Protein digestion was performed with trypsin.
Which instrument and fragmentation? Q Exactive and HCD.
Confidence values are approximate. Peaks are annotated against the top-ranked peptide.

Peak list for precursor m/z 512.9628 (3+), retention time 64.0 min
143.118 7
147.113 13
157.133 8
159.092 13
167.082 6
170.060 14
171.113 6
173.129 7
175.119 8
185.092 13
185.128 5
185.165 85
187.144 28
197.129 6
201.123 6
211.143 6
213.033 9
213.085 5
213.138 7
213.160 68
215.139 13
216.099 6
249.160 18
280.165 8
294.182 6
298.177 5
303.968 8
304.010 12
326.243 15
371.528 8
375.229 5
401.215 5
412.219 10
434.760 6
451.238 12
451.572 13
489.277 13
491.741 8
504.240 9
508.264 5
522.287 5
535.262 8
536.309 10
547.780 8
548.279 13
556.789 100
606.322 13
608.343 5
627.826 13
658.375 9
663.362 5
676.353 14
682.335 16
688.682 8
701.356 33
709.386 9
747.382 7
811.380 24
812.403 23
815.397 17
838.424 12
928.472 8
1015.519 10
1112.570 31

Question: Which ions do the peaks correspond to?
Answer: 147.113 y1 +K; 489.277 y4 +GRE; 701.356 y6 +PD; 815.397 y7 +N; 1015.519 y9 +SL; 508.264 y9^2+; 1112.570 y10 +P; 556.789 y10^2+; 606.322 y11^2+ +V; 213.160 b2 +IV; 326.243 b3 +I; 547.780 y10-H2O^2+; 548.279 y10-NH3^2+; 185.165 a2; 167.082 int. PS-H2O; 173.129 int. SL-CO; 185.092 int. PS; 197.129 int. VP; 201.123 int. SL; 213.085 int. PD; 280.165 int. PSL-H2O; 298.177 int. PSL; 412.219 int. PSLN

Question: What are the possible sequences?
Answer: IVIVPSLNPDGREK
Certainty: secure
Lower-ranked matches: none

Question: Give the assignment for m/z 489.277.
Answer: m/z 489.277 corresponds to y4, i.e. the last 4 residues (GREK), charge 1+.

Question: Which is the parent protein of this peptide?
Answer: Carboxypeptidase D (CPD, E1BLR9), residues 1027 to 1040.